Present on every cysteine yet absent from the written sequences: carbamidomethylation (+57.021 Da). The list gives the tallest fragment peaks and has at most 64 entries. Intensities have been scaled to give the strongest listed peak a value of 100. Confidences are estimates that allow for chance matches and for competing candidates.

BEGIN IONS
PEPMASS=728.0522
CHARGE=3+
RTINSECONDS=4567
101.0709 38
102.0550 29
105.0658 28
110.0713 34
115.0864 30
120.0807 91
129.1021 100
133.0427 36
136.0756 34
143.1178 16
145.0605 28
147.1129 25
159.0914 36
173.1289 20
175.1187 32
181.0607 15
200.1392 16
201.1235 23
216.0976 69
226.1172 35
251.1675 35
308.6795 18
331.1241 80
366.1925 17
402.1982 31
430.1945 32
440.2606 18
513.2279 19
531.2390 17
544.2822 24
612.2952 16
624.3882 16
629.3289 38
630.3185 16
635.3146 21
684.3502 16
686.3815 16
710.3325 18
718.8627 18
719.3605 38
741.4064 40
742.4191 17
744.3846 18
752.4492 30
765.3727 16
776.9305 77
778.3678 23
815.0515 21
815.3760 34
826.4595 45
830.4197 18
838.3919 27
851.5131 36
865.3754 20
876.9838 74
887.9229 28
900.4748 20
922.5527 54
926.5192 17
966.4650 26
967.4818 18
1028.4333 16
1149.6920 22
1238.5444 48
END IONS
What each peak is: {"y1-H2O": 129.10, "b4": 331.12, "y16++": 776.93, "y18++": 876.98, "b3": 216.10, "y9": 922.55, "y17++": 826.46, "y15++": 741.41, "imm Q": 101.07, "y8": 851.51, "imm H": 110.07, "b5": 430.19, "a5": 402.20, "y7": 752.45, "b2": 145.06, "y1": 147.11, "y11": 1149.69, "b6-H2O": 513.23, "y4": 440.26, "b6": 531.24, "y19++": 926.52, "y6": 624.39, "b7-H2O": 612.30, "b7": 630.32}
Plausible peptides:
- SGADVTVASSSANLAVQALHGVK (99%)
Modified residues: none | Mass error: -1.9 ppm | Matched intensity: 47% | Backbone bonds with an ion: 14 of 22 | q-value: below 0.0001 | Observed mass: 2181.135 Da

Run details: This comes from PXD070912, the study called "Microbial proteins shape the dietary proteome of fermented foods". Metaproteomic survey of 17 fermented foods, each analysed in triplicate, to measure how much microbial protein contributes to the food proteome. This subset holds three tempeh runs. The proteins underwent trypsin digestion. Measured on Orbitrap Exploris 480 (HCD).